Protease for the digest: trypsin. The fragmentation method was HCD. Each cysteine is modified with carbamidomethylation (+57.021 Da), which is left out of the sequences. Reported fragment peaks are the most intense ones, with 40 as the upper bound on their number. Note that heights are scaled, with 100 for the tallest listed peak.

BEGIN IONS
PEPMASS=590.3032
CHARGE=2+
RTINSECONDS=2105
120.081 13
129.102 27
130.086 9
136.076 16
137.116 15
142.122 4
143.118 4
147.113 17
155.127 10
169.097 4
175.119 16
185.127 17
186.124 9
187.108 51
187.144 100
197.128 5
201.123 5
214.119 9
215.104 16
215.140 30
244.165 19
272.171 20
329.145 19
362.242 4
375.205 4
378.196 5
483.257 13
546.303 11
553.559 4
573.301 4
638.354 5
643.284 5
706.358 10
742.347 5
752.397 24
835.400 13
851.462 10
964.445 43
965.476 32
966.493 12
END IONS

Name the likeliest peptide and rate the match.
DVNVNFEKSK
Assignment confidence: very high

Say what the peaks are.
* 147.113 = y1
* 362.242 = y3
* 638.354 = y5
* 752.397 = y6
* 851.462 = y7
* 483.257 = y8 2+
* 215.104 = b2
* 329.145 = b3
* 129.102 = y1-H2O
* 130.086 = y1-NH3
* 187.108 = a2
* 120.081 = Imm-F

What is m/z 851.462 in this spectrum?
The ion y7 gives the peak at m/z 851.462; it corresponds to the last 7 residues (VNFEKSK), charge 1+.

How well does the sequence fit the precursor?
With a calculated m/z of 590.3039, the error comes to -1.1 ppm.